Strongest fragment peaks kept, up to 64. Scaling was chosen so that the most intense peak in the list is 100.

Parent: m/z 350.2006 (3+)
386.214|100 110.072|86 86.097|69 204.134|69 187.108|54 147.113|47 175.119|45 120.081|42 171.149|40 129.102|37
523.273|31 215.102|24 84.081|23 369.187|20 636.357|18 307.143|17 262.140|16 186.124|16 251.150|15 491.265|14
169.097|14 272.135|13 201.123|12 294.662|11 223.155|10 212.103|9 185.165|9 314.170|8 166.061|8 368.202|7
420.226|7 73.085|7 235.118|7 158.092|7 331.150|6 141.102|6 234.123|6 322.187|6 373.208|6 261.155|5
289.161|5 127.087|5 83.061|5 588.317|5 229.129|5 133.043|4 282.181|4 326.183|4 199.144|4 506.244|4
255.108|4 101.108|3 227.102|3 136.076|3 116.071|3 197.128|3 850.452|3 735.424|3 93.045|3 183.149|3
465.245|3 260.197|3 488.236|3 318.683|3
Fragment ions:
- y1 +R, 175.119
- y2 +N, 289.161
- y3 +P, 386.214
- y4 +H, 523.273
- y4²⁺, 262.140
- y5 +L, 636.357
- y5²⁺, 318.683
- y6 +V, 735.424
- y7 +D, 850.452
- b2 +VV, 199.144
- b3 +D, 314.170
- y1-NH3, 158.092
- y2-NH3, 272.135
- y3-H2O, 368.202
- y3-NH3, 369.187
- y4-NH3, 506.244
- a2, 171.149
- VD-CO internal, 187.108
- PN internal, 212.103
- VD internal, 215.102
- LH-CO internal, 223.155
- HP internal, 235.118
- LH internal, 251.150
- DVLH internal, 465.245
- imm(L/I), 86.097
- imm(H), 110.072
ID: VVDVLHPNR
Match confidence: very strong
Modified residues: none
Monoisotopic mass: 1047.5825 Da
Mass error: -2.4 ppm
Cleavages seen: 7 of 8
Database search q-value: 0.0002
Protein: Small ribosomal subunit protein eS24A (RPS24A, P0CX31)
Position in protein: 24-32
Protein's organism: Saccharomyces cerevisiae
Precursor neutral mass: 1047.580 Da
Residues whose order the peaks leave open: none

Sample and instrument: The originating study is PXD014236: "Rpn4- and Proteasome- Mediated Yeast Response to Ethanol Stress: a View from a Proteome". The sample was prepared from Saccharomyces cerevisiae. Baker's yeast strains (wild type, RPN4 deletion, and reduced-proteasome PRE1 promoter mutant) were exposed briefly to ethanol. The proteomes were compared to see how the ubiquitin-proteasome system and Rpn4 shape the ethanol stress response. Sample conditions: medium: YPD. The peptides come from proteins digested with trypsin. Note that the instrument was Q Exactive HF.